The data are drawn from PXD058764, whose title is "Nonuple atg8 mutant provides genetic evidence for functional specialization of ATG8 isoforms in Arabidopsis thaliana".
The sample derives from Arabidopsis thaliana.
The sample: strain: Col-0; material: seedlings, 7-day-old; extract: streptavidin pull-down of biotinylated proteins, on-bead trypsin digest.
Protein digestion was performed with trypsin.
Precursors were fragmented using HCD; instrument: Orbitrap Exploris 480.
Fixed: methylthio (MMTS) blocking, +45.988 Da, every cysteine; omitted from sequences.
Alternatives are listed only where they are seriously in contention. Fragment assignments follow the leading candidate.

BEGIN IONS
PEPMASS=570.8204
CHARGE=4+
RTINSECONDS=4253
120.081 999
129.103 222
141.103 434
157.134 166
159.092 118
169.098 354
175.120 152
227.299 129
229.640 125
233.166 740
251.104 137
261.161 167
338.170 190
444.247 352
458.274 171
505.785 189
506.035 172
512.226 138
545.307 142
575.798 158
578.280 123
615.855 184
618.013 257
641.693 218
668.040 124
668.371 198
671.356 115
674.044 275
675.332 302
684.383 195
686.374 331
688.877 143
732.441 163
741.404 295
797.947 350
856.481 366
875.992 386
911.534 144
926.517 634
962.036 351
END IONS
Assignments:
175.12  y1
458.27  y4
229.64  y4(2+)
545.31  y5
911.53  y9
615.86  y11(2+)
684.38  y12(2+)
741.40  y13(2+)
797.95  y14(2+)
875.99  y16(2+)
926.52  y17(2+)
618.01  y17(3+)
962.04  y18(2+)
641.69  y18(3+)
674.04  y19(3+)
505.79  y19(4+)
261.16  b2
233.17  a2
141.10  internal PA-CO
169.10  internal PA
120.08  imm F
506.04  y19(4+) isotope
Call: FLPATGVLNHYRPVAVSPSVR, 99%
PTMs: none; Intensity explained: 67%; Bond coverage: 12 of 20; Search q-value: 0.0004; Measured neutral mass: 2279.252 Da; Stretches of unproven order: F1-L2, G6-V7, Y11-R12, P13-V16, P18-V20